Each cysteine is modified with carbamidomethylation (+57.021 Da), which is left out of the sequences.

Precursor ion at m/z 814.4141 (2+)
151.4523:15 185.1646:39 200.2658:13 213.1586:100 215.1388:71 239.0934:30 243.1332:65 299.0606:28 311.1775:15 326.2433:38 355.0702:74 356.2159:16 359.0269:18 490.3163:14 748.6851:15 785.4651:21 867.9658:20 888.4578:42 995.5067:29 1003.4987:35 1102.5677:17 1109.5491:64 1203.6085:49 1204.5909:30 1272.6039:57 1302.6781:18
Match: ELIYNNIDELTYK (90%)
PTMs: none
Molecular formula: C74H114N16O25
Calculated mass: 1626.8141 Da
Intensity explained: 32%
Bonds covered: 4 of 12
From protein: GGDEF domain-containing protein (aq_387, O66708)
Organism: Aquifex aeolicus
Fragment ions:
151.4523 15 unassigned
185.1646 39 unassigned
200.2658 13 unassigned
213.1586 100 unassigned
215.1388 71 a(2)
239.0934 30 unassigned
243.1332 65 b(2)
299.0606 28 unassigned
311.1775 15 unassigned
326.2433 38 unassigned
355.0702 74 unassigned
356.2159 16 b(3)
359.0269 18 unassigned
490.3163 14 unassigned
748.6851 15 unassigned
785.4651 21 unassigned
867.9658 20 unassigned
888.4578 42 unassigned
995.5067 29 y(8)
1003.4987 35 unassigned
1102.5677 17 unassigned
1109.5491 64 y(9)
1203.6085 49 unassigned
1204.5909 30 unassigned
1272.6039 57 y(10)
1302.6781 18 unassigned

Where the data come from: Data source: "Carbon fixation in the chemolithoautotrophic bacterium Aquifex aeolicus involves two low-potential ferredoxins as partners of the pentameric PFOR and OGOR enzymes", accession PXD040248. Source species: Aquifex aeolicus. The sample: strain: VF5; material: cells; medium: SME mineral medium with H2/CO2 and thiosulfate; time: late exponential phase; extract: soluble fraction. Peptides were produced with trypsin as the protease. Instrument used: Q Exactive. Fragmentation used: HCD.